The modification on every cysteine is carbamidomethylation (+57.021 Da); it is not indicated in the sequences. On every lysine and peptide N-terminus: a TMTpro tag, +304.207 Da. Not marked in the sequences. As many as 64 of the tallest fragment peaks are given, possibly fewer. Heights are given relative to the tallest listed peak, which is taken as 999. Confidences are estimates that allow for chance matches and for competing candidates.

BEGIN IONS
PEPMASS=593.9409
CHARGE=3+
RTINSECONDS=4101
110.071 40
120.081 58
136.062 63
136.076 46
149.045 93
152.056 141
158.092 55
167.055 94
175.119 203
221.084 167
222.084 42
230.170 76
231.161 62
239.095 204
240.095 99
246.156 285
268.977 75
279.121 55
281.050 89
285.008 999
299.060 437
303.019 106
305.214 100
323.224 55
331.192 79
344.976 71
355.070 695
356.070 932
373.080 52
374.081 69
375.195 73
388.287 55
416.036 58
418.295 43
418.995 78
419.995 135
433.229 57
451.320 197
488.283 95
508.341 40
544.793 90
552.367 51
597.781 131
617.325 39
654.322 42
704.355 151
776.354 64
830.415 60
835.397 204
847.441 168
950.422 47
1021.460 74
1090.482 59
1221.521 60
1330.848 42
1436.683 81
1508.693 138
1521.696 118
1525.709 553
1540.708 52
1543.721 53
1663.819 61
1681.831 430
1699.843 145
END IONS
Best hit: RMS[Phospho]ADMSEIEAR
Confidence: 99%
Lower-ranked matches: n/a
Mods: phosphorylation on S3; Elemental formula: C62[13C]7H120N19[15N]2O27PS2; Calculated monoisotopic mass: 1778.8017 Da; Mass error: -0.5 ppm; Matched intensity: 22%; Bonds covered: 10 of 11; Organism: Mus musculus; Order not fixed by the main ion series: M2-S3
Labelled peaks: 246.156 (y2) | 835.397 (y7) | 175.119 (y1) | 847.441 (b5-H3PO4) | 704.355 (y6) | 597.781 (b8-H3PO4^2) | 305.214 (whole tag) | 488.283 (y4) | 1436.683 (b10-H3PO4) | 331.192 (b3-H3PO4^2) | 1021.460 (y9) | 375.195 (y3) | 231.161 (b1^2) | 1221.521 (y11-H3PO4) | 1090.482 (y10-H3PO4) | 158.092 (y1-NH3) | 950.422 (y8) | 654.322 (b9-H3PO4^2) | 617.325 (y5)

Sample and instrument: The analysed material came from Mus musculus. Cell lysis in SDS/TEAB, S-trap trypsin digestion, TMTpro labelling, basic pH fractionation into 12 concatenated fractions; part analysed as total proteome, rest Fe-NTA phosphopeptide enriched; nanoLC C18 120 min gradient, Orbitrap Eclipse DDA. Conditions of this sample: material: chondrocytes; extract: phosphopeptide enriched (Fe-NTA); fraction: 09. Enzymatic digestion was performed using trypsin.